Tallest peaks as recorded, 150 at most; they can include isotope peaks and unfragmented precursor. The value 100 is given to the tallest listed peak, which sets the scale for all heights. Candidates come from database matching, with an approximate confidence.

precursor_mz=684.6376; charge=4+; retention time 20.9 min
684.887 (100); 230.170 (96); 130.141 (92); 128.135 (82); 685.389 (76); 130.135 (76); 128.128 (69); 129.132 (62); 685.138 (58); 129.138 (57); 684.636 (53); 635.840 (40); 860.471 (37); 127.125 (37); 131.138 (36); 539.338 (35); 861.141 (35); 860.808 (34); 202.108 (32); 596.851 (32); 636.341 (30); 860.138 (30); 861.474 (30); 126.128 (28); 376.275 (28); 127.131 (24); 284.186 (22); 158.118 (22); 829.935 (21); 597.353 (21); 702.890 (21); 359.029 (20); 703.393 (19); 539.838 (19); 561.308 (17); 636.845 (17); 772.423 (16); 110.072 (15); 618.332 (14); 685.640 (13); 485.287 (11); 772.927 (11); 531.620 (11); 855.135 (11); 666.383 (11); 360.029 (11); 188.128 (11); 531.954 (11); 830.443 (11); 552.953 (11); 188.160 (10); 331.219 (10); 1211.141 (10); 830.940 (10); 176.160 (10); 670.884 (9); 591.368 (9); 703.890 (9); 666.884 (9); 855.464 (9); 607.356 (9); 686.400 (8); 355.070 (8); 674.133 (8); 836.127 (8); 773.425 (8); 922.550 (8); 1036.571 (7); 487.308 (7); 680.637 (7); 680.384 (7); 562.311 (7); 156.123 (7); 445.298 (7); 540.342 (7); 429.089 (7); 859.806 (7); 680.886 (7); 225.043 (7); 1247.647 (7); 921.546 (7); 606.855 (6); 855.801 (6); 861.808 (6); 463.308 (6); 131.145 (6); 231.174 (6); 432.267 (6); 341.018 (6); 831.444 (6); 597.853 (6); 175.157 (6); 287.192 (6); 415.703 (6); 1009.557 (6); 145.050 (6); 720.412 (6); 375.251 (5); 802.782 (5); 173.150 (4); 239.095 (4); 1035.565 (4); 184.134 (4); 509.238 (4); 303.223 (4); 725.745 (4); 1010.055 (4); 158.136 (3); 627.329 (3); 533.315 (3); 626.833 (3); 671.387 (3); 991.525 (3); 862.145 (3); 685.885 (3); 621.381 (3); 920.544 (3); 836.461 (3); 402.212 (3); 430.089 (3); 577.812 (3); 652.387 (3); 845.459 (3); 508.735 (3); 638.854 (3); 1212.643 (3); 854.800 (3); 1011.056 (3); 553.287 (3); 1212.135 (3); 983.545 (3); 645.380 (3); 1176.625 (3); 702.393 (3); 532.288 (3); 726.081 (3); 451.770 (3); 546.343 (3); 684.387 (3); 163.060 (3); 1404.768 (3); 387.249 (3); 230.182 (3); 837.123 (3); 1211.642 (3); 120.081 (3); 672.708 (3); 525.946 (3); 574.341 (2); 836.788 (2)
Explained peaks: 376.28 y1, 463.31 y2, 591.37 y3, 720.41 y4, 539.34 y5^2, 596.85 y6^2, 1404.77 y8, 702.89 y8^2, 645.38 y11^3, 725.75 y14^3, 331.22 b1, 432.27 b2, 561.31 b3, 618.33 b4, 666.38 b9^2, 772.42 b11^2, 829.94 b12^2, 672.71 b13^3, 445.30 y2-H2O, 574.34 y3-NH3, 702.39 y4-H2O, 303.22 a1, 533.32 a3, 680.38 precursor-NH3^4, 684.64 precursor^4, 230.17 whole tag, 126.13 reporter, 127.13 reporter, 127.13 reporter, 128.13 reporter, 128.14 reporter, 129.13 reporter, 129.14 reporter, 130.14 reporter, 130.14 reporter, 131.14 reporter, 131.15 reporter, 231.17 whole tag iso1, 539.84 y5^2 iso1, 540.34 y5^2 iso2, 562.31 b3 iso1, 597.35 y6^2 iso1, 597.85 y6^2 iso2, 666.88 b9^2 iso1, 680.64 precursor-NH3^4 iso1, 680.89 precursor-NH3^4 iso2, 684.89 precursor^4 iso1, 685.14 precursor^4 iso2, 685.39 precursor^4 iso3, 703.39 y8^2 iso1, 703.89 y8^2 iso2, 726.08 y14^3 iso1, 772.93 b11^2 iso1, 773.43 b11^2 iso2, 830.44 b12^2 iso1, 830.94 b12^2 iso2, 831.44 b12^2 iso3
Peptide call: [TMT6plex]-TTEGPSATK[TMT6plex]PDDK[TMT6plex]EQSK[TMT6plex] - 99%
Mods: a TMT 6/10/11-plex tag on the N-terminus, a TMT 6/10/11-plex tag on K9, a TMT 6/10/11-plex tag on K13 and a TMT 6/10/11-plex tag on K17 | Molecular formula: C106[13C]16H203N25[15N]4O40 | Calculated mass: 2734.5160 Da | Bond coverage: 12 of 16 | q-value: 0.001 | Taxon: Mus musculus

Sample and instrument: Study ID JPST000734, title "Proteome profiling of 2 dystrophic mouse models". Species: Mus musculus. Recorded for this sample: strain: C57BL/6 background; material: tibialis anterior muscle; health: mixed: healthy and Duchenne muscular dystrophy models; time: 16 weeks of age; multiplexed genotypes: wild type, mdx, mdx52 (3 mice each); fraction: IEF fraction 70. Digest: trypsin. Instrument: Q Exactive; fragmentation: HCD.